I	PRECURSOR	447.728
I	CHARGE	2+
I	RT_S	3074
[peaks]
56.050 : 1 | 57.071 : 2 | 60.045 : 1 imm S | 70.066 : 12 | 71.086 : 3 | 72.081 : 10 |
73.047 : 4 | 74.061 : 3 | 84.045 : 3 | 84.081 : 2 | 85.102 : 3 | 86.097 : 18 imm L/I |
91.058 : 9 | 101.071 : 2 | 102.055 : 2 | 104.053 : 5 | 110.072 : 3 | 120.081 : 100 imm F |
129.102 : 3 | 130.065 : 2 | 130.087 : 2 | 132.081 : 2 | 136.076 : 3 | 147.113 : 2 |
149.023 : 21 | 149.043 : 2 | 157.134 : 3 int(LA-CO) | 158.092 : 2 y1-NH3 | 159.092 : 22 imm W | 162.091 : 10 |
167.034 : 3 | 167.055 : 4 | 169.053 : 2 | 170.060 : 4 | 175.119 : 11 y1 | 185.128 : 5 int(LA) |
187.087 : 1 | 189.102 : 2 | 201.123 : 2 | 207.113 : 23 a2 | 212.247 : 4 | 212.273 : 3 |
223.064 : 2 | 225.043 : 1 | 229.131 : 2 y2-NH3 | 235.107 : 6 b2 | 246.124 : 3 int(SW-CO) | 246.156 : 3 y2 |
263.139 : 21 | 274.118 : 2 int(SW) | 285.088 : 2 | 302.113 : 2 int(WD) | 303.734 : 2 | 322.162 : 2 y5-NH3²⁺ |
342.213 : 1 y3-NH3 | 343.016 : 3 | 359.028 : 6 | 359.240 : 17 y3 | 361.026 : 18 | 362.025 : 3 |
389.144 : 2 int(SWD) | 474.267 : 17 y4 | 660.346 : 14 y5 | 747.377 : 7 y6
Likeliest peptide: FSWDLAR 0.99
Mods: none; Chemical formula: C42H59N11O11; Theoretical neutral mass: 893.4396 Da; Share of listed intensity explained: 58%; Cleavages seen: 6 of 6; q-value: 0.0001; Residues the ladder does not order: none

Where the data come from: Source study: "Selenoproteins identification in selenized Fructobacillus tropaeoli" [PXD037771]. Sample origin: Fructobacillus tropaeoli. Cell-free extract separated by SEC (Superdex 200) with ICP-MS detection of Se; main peak collected, reduced (DTT), alkylated (iodoacetamide), trypsin digested on filter; nanoLC C18 90 min gradient, Q Exactive HF MS/MS. Digestion: trypsin. The spectra come from Q Exactive HF, and fragmentation was by HCD.